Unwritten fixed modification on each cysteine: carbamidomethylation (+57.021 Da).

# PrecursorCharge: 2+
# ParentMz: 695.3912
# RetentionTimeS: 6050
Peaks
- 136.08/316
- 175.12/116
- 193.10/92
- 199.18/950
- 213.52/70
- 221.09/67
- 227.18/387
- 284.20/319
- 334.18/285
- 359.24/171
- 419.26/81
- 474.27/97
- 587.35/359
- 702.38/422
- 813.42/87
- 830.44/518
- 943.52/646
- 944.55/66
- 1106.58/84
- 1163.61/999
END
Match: LLGYLQDIDIAR - secure, 99%
Elemental formula: C63H104N16O19
Matched intensity: 96%
Cleavages seen: 9 of 11
Measured neutral mass: 1388.768 Da
Peak annotations: 1163.61 y10, 199.18 a2, 943.52 y8, 830.44 y7, 702.38 y6, 227.18 b2, 587.35 y5, 284.20 b3, 136.08 immonium Y, 334.18 LGY internal, 359.24 y3, 175.12 y1, 474.27 y4, 193.10 GY-CO internal, 813.42 y7-NH3, 1106.58 y9, 221.09 GY internal

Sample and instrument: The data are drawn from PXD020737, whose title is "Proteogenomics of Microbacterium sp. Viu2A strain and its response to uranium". Material from Microbacterium sp. was analysed. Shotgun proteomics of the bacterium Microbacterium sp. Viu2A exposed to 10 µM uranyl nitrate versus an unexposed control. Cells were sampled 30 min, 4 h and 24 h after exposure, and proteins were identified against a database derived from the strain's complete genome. The proteins had been digested by trypsin. Data were collected on Q Exactive HF.